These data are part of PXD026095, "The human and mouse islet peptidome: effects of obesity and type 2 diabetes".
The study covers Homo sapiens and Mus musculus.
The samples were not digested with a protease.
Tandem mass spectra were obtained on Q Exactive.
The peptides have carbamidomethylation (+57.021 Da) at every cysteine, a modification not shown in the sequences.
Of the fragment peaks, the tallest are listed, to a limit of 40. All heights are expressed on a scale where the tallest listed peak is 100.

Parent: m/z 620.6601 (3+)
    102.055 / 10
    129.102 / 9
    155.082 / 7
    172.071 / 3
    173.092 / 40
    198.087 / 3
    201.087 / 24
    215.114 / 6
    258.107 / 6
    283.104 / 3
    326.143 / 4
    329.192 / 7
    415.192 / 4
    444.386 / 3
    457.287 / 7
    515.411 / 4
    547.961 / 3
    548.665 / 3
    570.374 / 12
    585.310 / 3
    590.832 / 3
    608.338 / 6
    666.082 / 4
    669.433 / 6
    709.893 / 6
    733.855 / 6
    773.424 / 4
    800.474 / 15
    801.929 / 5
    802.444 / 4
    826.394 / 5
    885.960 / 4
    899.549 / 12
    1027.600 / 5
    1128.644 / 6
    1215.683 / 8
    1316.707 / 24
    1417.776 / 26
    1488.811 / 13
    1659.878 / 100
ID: AEGGGATTSTQVMVIKRPG
Reliability: very strong
Formula: C77H134N24O27S
Calculated monoisotopic mass: 1858.9571 Da
Precursor error: +0.7 ppm
Intensity explained: 77%
Bond coverage: 15 of 18
Measured neutral mass: 1858.958 Da
Stretches of unproven order: A1-E2, P18-G19
Annotated peaks:
    102.055 / 10 = E immonium
    129.102 / 9 = none
    155.082 / 7 = y2-H2O
    172.071 / 3 = internal GGG
    173.092 / 40 = y2
    198.087 / 3 = none
    201.087 / 24 = b2
    215.114 / 6 = none
    258.107 / 6 = b3
    283.104 / 3 = none
    326.143 / 4 = none
    329.192 / 7 = y3
    415.192 / 4 = none
    444.386 / 3 = none
    457.287 / 7 = y4
    515.411 / 4 = none
    547.961 / 3 = none
    548.665 / 3 = none
    570.374 / 12 = y5
    585.310 / 3 = none
    590.832 / 3 = none
    608.338 / 6 = y11²⁺
    666.082 / 4 = none
    669.433 / 6 = y6
    709.893 / 6 = none
    733.855 / 6 = none
    773.424 / 4 = y15²⁺
    800.474 / 15 = y7
    801.929 / 5 = y16²⁺
    802.444 / 4 = none
    826.394 / 5 = none
    885.960 / 4 = y18-H2O²⁺
    899.549 / 12 = y8
    1027.600 / 5 = y9
    1128.644 / 6 = y10
    1215.683 / 8 = y11
    1316.707 / 24 = none
    1417.776 / 26 = y13
    1488.811 / 13 = y14
    1659.878 / 100 = y17